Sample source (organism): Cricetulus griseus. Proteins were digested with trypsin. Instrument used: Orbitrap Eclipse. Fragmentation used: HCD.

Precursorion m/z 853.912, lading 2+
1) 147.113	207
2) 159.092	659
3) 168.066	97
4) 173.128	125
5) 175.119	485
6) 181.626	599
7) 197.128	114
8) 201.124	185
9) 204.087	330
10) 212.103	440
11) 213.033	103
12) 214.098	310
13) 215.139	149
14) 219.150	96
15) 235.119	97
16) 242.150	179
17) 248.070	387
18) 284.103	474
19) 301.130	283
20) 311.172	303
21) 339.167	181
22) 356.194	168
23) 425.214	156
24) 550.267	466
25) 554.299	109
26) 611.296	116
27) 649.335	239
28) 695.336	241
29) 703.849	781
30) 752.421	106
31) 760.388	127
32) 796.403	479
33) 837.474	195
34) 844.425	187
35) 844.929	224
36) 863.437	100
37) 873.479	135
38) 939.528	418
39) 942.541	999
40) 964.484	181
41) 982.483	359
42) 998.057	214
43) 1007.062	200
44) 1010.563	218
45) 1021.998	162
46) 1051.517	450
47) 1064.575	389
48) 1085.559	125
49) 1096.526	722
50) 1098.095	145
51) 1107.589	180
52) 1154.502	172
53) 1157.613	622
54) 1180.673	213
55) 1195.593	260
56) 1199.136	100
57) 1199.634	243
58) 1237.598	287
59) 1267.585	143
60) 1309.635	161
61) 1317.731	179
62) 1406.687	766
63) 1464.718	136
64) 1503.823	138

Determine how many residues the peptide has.
15 residues.

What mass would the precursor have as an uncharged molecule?
Take the m/z, subtract 1.00728, multiply what remains by 2, and you get 1705.809 Da.

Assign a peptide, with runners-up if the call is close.
WNPNVNWFVGGGTMK - very high, 99%

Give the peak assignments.
703.849: y(13)^2
1406.687: y(13)
1096.526: y(10)
159.092: immonium W
796.403: y(8)
284.103: b(2)-NH3
550.267: y(6)
982.483: y(9)
311.172: int. PNV
301.130: b(2)
1195.593: y(11)
695.336: y(13)-NH3^2
649.335: y(7)
147.113: y(1)
1309.635: y(12)
425.214: int. NPNV
611.296: b(5)
Another precursor seems to contribute: SC[+57.0215]WDEPLGISVHGLAPEQPVTLR [z=3] - y(1) 175.119, b(2) 248.070, y(8) 939.528, y(9) 1010.563, y(11) 1180.673, y(12) 1317.731, y(14) 1503.823